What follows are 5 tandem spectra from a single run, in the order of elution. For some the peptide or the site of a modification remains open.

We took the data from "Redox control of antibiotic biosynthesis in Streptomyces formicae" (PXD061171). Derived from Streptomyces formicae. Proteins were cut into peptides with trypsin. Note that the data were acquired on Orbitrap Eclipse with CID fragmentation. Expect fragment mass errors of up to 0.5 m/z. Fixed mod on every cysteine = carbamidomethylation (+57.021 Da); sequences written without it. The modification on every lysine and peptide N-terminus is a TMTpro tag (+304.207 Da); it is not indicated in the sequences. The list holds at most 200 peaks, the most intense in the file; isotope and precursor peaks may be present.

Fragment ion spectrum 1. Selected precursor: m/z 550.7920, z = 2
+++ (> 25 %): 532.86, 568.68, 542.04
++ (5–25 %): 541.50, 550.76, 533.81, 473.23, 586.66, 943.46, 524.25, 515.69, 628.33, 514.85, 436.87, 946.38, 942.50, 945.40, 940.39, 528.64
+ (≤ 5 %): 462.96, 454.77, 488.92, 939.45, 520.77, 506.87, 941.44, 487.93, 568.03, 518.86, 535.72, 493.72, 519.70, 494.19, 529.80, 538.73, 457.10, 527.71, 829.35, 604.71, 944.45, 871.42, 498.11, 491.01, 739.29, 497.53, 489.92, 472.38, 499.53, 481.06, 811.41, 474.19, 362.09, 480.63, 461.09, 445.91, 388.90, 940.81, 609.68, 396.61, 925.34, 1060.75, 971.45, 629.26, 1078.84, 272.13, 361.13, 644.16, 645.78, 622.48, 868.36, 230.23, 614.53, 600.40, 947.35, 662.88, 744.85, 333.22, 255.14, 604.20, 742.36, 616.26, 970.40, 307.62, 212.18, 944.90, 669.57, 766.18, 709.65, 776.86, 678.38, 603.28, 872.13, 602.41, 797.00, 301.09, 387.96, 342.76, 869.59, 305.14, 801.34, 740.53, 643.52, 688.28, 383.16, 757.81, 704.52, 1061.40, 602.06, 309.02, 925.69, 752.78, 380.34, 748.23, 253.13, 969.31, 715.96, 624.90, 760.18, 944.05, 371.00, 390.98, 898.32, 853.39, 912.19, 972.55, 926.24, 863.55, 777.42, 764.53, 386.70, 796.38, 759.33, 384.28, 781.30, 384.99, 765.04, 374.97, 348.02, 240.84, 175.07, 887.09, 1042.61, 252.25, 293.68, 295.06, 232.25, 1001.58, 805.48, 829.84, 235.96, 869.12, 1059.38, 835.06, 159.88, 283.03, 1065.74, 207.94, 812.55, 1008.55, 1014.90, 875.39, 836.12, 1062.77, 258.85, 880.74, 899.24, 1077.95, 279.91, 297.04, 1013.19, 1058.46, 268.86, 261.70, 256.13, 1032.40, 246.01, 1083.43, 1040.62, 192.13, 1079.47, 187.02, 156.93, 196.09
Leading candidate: GHEGGSPR (long shot, 30%)
Assigned peaks:
| m/z | ion |
|---|---|
| 473.23 | y5 |
| 628.33 | b3 |
| 829.35 | b6 |
| 542.04 | p-H2O++ |
| 474.19 | y5 isotope |
| 629.26 | b3 isotope |

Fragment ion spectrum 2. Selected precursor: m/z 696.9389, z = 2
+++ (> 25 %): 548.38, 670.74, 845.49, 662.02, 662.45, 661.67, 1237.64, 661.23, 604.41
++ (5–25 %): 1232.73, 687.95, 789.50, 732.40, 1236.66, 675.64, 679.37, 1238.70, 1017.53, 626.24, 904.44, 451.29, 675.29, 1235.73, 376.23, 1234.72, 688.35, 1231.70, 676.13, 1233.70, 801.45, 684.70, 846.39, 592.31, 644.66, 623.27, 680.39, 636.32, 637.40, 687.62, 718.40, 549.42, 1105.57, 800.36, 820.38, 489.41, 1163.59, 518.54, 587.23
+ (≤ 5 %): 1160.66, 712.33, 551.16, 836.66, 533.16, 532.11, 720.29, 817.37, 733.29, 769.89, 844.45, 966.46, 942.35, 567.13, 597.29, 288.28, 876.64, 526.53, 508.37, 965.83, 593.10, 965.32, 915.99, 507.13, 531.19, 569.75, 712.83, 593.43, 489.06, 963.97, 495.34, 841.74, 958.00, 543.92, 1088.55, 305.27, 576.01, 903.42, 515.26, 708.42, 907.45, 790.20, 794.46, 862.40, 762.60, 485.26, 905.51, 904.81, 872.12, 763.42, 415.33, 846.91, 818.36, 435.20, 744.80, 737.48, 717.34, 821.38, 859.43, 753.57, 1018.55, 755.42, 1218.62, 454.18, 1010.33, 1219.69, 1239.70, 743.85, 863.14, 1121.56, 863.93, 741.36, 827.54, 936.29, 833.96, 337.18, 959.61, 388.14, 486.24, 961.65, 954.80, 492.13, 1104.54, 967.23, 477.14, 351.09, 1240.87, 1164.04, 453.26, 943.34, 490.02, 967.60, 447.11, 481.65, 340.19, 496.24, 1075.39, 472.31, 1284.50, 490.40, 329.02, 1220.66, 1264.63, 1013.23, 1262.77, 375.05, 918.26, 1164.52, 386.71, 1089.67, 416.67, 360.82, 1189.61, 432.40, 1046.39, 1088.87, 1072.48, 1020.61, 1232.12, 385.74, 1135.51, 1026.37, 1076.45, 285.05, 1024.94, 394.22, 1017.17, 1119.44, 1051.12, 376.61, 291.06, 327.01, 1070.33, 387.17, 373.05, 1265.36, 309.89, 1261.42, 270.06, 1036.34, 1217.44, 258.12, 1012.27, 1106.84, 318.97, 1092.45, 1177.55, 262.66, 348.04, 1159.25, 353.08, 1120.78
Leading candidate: unknown

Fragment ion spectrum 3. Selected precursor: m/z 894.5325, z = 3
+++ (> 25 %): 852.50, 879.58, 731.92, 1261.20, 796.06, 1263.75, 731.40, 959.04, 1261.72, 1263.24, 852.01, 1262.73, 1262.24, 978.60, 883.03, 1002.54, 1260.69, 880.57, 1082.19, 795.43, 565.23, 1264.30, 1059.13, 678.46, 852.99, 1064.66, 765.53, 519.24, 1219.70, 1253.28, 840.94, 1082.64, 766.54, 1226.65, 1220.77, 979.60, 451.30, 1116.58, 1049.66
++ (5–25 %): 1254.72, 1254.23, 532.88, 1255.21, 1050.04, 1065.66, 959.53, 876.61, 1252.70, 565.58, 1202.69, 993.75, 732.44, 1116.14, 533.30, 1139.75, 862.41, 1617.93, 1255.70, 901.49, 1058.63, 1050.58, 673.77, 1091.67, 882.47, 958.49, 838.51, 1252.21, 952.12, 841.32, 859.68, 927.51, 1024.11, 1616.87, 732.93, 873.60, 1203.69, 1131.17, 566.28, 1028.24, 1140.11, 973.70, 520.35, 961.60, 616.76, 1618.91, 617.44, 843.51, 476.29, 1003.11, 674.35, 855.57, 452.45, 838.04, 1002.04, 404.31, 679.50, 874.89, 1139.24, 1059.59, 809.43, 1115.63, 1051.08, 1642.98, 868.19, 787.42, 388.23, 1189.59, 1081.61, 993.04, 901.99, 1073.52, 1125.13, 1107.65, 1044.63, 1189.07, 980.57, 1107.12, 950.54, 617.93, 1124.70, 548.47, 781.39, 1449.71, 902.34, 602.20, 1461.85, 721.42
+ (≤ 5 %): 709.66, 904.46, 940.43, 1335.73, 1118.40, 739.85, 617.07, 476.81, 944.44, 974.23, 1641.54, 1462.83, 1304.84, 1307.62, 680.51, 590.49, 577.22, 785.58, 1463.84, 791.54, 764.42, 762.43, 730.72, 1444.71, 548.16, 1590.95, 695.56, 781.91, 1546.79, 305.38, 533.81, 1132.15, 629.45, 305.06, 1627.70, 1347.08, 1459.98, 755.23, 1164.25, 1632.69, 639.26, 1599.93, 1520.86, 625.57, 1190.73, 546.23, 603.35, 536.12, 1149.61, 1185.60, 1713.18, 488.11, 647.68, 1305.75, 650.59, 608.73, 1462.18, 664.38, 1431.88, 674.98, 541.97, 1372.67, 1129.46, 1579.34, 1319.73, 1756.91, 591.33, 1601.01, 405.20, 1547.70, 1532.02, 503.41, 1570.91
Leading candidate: unassigned

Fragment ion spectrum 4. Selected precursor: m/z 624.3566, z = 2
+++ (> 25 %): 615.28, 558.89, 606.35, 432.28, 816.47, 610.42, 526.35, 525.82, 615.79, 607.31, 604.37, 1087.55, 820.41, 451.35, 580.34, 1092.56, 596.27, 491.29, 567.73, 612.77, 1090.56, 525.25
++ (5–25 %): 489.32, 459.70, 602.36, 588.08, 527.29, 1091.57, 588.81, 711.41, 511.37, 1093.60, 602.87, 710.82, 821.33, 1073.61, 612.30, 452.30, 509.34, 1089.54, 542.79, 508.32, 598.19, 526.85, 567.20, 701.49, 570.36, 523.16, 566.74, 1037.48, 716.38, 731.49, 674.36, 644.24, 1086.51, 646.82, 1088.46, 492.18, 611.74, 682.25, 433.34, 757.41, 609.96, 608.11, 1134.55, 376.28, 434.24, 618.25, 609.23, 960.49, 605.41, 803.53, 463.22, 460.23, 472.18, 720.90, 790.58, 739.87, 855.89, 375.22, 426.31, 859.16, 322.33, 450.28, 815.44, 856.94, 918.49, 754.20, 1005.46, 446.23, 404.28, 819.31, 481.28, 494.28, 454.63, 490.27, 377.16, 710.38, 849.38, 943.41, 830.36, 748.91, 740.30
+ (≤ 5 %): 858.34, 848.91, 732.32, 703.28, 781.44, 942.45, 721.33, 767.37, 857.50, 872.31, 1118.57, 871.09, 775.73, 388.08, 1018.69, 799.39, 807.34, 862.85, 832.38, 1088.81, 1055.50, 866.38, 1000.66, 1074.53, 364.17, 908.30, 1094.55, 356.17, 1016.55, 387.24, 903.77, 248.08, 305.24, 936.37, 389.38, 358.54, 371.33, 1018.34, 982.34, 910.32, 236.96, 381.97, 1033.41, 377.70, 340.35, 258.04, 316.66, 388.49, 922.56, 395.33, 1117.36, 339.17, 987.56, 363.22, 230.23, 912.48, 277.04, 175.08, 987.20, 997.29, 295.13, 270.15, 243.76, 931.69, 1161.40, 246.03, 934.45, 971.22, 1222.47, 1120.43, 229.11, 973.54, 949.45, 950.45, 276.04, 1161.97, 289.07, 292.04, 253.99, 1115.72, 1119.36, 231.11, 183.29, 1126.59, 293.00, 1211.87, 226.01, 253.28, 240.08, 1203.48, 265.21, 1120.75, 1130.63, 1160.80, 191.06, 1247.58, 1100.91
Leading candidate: WLPDGSLR (very likely, 85%)
Calculated monoisotopic mass: 1246.6995 Da
Intensity explained: 20%
Backbone bonds with an ion: 7 of 7
Assigned peaks:
| m/z | ion |
|---|---|
| 375.22 | y3 |
| 432.28 | y4 |
| 644.24 | y6 |
| 757.41 | y7 |
| 491.29 | b1 |
| 604.37 | b2 |
| 701.49 | b3 |
| 816.47 | b4 |
| 960.49 | b6 |
| 1073.61 | b7 |
| 942.45 | b6-H2O |
| 1055.50 | b7-H2O |
| 463.22 | a1 |
| 615.28 | p-H2O++ |
| 433.34 | y4 isotope |
| 492.18 | b1 isotope |
| 605.41 | b2 isotope |
| 1074.53 | b7 isotope |

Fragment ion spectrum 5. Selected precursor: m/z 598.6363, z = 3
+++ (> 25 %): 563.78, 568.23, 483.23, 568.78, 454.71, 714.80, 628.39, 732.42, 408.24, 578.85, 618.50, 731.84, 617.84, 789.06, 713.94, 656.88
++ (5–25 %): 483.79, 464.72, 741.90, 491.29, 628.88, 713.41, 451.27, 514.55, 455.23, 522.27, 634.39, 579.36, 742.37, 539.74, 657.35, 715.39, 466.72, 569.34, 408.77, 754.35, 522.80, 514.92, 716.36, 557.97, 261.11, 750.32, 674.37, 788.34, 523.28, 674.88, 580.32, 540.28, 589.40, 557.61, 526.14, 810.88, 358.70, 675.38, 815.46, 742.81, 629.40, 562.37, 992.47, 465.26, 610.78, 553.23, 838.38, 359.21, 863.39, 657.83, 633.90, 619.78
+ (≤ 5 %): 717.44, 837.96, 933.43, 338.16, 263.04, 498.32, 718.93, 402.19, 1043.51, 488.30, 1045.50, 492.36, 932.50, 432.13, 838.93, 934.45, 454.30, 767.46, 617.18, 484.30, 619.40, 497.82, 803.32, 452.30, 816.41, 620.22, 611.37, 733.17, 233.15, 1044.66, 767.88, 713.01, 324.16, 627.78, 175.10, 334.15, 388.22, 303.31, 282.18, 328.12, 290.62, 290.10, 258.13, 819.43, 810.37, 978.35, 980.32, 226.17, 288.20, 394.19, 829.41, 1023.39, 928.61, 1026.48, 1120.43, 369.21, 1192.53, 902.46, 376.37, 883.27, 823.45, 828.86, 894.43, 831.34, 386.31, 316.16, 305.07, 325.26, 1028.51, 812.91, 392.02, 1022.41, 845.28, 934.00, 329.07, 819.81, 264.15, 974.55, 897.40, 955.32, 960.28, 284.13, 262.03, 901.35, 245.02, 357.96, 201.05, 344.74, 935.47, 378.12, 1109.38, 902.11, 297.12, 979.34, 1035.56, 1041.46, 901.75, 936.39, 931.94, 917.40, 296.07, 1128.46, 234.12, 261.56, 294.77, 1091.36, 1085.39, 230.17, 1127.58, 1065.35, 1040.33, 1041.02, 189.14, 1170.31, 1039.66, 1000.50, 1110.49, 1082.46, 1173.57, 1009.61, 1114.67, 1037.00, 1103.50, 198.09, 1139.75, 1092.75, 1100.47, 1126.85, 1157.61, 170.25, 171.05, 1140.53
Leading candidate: unknown